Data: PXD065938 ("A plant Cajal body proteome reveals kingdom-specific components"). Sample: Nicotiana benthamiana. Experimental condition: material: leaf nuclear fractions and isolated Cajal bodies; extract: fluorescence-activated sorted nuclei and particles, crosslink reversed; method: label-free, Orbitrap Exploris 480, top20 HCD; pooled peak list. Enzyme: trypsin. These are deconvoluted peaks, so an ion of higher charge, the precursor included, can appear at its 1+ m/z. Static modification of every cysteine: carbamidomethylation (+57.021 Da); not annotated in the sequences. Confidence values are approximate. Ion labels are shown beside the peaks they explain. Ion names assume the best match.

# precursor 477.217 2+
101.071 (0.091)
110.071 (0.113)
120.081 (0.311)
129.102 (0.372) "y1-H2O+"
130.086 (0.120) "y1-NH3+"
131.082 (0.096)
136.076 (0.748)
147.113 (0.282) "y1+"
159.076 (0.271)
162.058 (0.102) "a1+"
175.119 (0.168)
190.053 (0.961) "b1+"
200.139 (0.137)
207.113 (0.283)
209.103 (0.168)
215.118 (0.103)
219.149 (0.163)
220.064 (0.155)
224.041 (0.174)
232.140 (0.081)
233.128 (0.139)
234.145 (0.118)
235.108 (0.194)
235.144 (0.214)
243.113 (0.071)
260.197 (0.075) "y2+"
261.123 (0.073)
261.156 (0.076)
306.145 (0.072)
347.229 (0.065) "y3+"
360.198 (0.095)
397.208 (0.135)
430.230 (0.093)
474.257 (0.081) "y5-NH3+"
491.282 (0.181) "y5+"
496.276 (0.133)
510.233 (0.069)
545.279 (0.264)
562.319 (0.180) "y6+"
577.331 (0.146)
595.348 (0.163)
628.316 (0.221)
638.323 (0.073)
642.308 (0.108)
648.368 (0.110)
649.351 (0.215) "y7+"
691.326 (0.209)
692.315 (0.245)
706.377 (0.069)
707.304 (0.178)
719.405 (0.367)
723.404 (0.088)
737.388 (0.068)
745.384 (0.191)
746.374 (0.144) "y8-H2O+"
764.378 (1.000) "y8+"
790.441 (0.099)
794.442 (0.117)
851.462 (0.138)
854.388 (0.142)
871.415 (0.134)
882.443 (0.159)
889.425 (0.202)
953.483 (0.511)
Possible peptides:
1. [Acetyl]-M[Oxidation]DSAGSSLK (confident, 99%)
Formula: C37H64N10O17S | Intensity explained: 31% | Bond coverage: 7 of 8 | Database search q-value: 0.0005 | From protein: Ran GTPase activating protein (ranGAP1, A7M8K4) | Location: 1-9 | Stretches of unproven order: G5-S6